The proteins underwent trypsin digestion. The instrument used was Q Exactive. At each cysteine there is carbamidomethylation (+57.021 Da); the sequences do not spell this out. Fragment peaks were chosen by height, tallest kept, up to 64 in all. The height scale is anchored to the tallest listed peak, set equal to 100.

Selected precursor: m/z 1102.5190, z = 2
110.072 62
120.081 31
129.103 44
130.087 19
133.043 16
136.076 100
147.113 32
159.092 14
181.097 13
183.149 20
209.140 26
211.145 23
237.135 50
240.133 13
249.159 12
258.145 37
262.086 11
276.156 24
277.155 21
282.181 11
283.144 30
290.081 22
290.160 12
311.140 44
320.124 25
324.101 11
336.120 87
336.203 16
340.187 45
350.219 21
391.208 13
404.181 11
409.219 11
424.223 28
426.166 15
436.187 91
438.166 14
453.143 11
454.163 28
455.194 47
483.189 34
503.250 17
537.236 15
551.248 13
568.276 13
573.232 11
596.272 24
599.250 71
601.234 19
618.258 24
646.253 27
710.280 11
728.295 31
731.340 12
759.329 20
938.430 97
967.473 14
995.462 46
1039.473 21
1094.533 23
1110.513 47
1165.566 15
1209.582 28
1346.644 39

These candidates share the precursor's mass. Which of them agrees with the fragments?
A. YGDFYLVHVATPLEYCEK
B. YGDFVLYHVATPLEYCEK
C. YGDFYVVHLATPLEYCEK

A, sequence YGDFYLVHVATPLEYCEK.

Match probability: 0.99
What each peak is: 136.076 = Y immonium, 938.430 = y7, 436.187 = y3, 336.120 = b3, 599.250 = y4, 110.072 = H immonium, 237.135 = int VH, 1110.513 = y9, 455.194 = a4, 995.462 = b8, 340.187 = int PLE, 311.140 = int FY, 129.103 = y1-H2O, 1346.644 = y11, 258.145 = y2-H2O, 483.189 = b4, 147.113 = y1, 728.295 = y5, 120.081 = F immonium, 283.144 = int FY-CO, 424.223 = int FYL, 1209.582 = y10, 646.253 = b5, 209.140 = int VH-CO, 320.124 = int GDF, 276.156 = y2, 618.258 = a5, 211.145 = int PL, 1094.533 = b9, 290.081 = int CE, 1039.473 = y8, 350.219 = int LVH, 277.155 = int YL, 759.329 = b6, 183.149 = int PL-CO, 130.087 = y1-NH3, 503.250 = int PLEY, 336.203 = int VHV, 133.043 = C(cam) immonium, 1165.566 = b10, 426.166 = int DFY, 967.473 = a8, 249.159 = int YL-CO, 731.340 = a6, 409.219 = int HVAT, 453.143 = int EYC, 324.101 = int YC, 262.086 = int CE-CO, 710.280 = y5-H2O